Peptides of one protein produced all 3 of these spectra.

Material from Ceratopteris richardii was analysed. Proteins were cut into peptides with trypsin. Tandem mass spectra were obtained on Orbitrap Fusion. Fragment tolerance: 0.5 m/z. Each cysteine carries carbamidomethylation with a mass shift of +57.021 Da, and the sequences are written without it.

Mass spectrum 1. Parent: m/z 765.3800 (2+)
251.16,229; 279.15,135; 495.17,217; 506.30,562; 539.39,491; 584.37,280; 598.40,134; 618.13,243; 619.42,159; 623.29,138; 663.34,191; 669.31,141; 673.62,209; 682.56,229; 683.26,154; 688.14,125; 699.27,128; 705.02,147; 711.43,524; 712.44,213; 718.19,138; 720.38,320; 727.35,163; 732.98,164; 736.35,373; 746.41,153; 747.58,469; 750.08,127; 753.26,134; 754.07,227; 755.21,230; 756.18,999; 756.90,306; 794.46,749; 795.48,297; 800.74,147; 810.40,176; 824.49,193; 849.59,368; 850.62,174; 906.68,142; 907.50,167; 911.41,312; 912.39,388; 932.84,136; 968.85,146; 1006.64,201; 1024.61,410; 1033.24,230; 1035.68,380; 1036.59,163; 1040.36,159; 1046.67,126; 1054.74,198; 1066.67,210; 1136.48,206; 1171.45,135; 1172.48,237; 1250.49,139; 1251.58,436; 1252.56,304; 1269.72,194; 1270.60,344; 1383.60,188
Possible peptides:
1) DYDTWETLFVIK [0.99]
Identified fragments: {"p-H2O^2": 756.18, "y4": 506.30, "y10": 1251.58, "b8": 1024.61, "y8": 1035.68, "y7": 849.59, "b10": 1270.60, "y6": 720.38, "b7": 911.41, "y10 13C": 1252.56, "a2": 251.16, "b4": 495.17, "y9": 1136.48, "b5-H2O": 663.34, "b11": 1383.60, "b6": 810.40, "y7 13C": 850.62, "y8 13C": 1036.59, "y5": 619.42, "b2": 279.15, "b9": 1171.45}

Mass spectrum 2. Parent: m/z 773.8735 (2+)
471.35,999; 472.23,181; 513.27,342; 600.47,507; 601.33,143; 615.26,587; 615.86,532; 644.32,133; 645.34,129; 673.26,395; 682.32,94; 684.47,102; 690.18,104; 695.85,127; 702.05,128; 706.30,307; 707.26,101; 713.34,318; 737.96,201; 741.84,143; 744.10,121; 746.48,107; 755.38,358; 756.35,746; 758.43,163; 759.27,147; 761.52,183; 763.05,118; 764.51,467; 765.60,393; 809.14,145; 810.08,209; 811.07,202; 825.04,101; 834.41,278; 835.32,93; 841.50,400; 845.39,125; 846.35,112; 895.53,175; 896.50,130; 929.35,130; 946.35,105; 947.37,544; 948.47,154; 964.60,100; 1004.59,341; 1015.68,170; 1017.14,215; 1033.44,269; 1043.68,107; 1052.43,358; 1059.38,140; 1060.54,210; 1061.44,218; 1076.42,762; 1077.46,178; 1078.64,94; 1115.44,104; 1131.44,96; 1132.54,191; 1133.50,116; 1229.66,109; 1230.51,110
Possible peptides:
1) SDDPQYQIEPINK [0.99]
Identified fragments: {"y4": 471.35, "b9": 1076.42, "y10^2": 615.26, "b8": 947.37, "y5": 600.47, "p-H2O^2": 764.51, "y7": 841.50, "y11^2": 673.26, "y8": 1004.59, "y6": 713.34, "b6": 706.30, "b7": 834.41, "y9": 1132.54, "y4 13C": 472.23, "b9 13C": 1077.46, "b8 13C": 948.47, "y5 13C": 601.33, "b9-NH3": 1059.38, "b8-H2O": 929.35, "y9 13C": 1133.50, "y10": 1229.66, "b6 13C": 707.26, "b7 13C": 835.32}

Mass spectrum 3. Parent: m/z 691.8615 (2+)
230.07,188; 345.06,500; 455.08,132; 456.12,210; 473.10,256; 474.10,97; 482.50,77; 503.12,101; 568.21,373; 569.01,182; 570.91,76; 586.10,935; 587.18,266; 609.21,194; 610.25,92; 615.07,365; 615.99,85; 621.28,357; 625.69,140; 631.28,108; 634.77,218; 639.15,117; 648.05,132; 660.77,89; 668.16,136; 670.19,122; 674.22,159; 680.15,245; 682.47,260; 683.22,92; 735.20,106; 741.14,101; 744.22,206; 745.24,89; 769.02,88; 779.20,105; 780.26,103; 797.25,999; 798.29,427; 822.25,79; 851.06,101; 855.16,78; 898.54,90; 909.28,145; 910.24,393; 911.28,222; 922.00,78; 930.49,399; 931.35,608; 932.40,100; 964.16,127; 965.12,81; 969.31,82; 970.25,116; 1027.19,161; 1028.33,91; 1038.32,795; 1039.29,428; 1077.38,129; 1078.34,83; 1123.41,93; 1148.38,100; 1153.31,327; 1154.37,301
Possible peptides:
1) ELLGDGIVLQDPN [0.99]
Identified fragments: {"b8": 797.25, "y5": 586.10, "b10": 1038.32, "y3": 345.06, "b10 13C": 1039.29, "y7": 798.29, "b9": 910.24, "b11": 1153.31, "b11 13C": 1154.37, "y5 13C": 587.18, "y4": 473.10, "b7-H2O": 680.15, "b9 13C": 911.28, "y2": 230.07, "y10": 1027.19, "y6-NH3": 668.16, "y4-H2O": 455.08, "y9": 970.25, "b8-H2O": 779.20, "y4 13C": 474.10, "y11-NH3": 1123.41, "y10 13C": 1028.33, "y8": 855.16}

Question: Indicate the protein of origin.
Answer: SMP-30/Gluconolactonase/LRE-like region domain-containing protein (KP509_08G052000, A0A8T2UAG0).

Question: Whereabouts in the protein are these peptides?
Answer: DYDTWETLFVIK (138-149), SDDPQYQIEPINK (195-207), ELLGDGIVLQDPN (254-266).

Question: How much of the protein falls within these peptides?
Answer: The protein has 342 residues and they cover 38 of them (11%).